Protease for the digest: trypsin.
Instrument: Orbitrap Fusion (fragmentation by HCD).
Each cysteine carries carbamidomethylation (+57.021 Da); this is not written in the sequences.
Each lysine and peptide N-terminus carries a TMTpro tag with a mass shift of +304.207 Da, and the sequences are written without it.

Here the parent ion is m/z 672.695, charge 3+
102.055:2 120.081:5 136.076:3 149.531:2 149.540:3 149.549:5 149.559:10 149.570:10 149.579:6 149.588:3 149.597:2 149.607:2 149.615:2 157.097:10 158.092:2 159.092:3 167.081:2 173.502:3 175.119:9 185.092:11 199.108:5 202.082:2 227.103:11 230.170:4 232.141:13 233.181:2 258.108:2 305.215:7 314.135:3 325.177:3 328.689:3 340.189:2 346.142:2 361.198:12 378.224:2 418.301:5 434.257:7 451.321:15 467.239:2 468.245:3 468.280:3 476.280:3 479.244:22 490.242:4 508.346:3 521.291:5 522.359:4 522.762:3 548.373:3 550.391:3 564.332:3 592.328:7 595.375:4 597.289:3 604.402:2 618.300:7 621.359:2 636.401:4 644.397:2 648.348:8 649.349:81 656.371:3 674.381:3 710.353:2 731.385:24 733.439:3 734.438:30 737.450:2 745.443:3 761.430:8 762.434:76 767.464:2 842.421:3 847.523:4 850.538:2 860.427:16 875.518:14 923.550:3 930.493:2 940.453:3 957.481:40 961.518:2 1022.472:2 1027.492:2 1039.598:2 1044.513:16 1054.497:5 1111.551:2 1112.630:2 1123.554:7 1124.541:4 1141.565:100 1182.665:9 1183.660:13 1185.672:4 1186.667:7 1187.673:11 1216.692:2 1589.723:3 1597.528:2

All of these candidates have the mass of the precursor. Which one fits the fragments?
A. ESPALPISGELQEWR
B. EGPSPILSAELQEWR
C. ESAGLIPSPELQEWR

C, namely ESAGLIPSPELQEWR.

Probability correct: 0.99
What each peak is: 102.055 Imm-E; 157.097 int(PS-CO); 158.092 y1-NH3; 159.092 Imm-W; 167.081 int(PS-H2O); 175.119 y1; 185.092 int(PS); 199.108 int(PE-CO); 227.103 int(PE); 258.108 int(QE); 305.215 tag ion; 314.135 int(SPE); 340.189 int(PEL); 361.198 y2; 434.257 b1; 468.245 int(PELQ); 479.244 y7(2+); 490.242 y3; 521.291 b2; 522.762 y8(2+); 564.332 a3; 592.328 b3; 597.289 int(PELQE); 618.300 y4; 649.349 b4; 731.385 y5; 734.438 a5; 762.434 b5; 842.421 y6-H2O; 847.523 a6; 860.427 y6; 875.518 b6; 940.453 y7-NH3; 957.481 y7; 1027.492 y8-NH3; 1044.513 y8; 1123.554 y9-H2O; 1124.541 y9-NH3; 1141.565 y9